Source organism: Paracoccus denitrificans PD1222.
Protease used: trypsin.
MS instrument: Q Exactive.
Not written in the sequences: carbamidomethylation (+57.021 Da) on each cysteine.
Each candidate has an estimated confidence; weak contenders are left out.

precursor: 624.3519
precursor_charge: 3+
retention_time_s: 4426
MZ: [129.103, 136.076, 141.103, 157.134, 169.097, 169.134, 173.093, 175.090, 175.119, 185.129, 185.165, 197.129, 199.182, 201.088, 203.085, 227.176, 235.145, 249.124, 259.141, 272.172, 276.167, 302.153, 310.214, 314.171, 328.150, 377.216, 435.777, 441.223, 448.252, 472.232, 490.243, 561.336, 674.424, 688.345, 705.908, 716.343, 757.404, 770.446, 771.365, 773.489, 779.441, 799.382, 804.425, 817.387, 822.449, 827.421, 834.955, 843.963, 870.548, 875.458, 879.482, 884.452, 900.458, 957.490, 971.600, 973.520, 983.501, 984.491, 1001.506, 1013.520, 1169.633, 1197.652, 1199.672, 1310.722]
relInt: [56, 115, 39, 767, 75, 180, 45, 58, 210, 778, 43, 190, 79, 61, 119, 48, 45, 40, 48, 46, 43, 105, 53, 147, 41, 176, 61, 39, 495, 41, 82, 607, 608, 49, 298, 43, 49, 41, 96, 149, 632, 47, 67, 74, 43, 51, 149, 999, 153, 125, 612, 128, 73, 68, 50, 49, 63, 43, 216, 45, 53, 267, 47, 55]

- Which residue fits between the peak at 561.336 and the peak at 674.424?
  The distance between the peaks is 113.088, which fits the residue mass of leucine or isoleucine (L/I), 113.084.

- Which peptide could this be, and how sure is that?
  LAEFGRPETPVLLATTR 0.99

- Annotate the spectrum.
  175.119 y1; 276.167 y2; 377.216 y3; 448.252 y4; 561.336 y5; 674.424 y6; 773.489 y7; 870.548 y8; 435.777 y8^2; 705.908 y13^2; 779.441 y14^2; 843.963 y15^2; 879.482 y16^2; 185.129 b2; 314.171 b3; 900.458 b8; 1001.506 b9; 1310.722 b12; 259.141 y2-NH3; 834.955 y15-H2O^2; 983.501 b9-H2O; 157.134 a2; 169.134 internal PV-CO; 173.093 internal AT; 197.129 internal PV; 199.182 internal LL-CO; 201.088 internal AE; 227.176 internal LL; 310.214 internal PVL; 328.150 internal PET; 490.243 internal EFGR

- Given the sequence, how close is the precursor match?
  Calc. m/z 624.3510, error +1.4 ppm.